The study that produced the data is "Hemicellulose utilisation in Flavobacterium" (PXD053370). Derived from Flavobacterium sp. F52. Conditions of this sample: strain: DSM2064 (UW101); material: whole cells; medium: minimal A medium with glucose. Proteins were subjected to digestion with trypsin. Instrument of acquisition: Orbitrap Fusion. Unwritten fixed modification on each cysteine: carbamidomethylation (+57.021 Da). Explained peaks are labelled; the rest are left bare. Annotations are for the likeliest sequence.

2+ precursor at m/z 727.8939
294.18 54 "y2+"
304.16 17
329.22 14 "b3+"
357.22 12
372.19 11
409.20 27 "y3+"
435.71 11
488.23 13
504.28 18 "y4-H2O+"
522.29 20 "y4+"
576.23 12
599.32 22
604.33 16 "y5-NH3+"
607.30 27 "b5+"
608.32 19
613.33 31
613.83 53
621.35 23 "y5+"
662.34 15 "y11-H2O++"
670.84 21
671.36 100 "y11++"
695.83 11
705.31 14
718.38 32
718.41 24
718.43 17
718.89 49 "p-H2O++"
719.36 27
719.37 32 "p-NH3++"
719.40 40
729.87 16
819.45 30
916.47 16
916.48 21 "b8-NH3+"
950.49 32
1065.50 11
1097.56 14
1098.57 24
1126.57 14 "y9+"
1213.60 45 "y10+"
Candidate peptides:
* IKSYDNIVIDFK | firm
Molecular formula: C68H107N15O20
Error: -5.8 ppm
Matched intensity: 47%
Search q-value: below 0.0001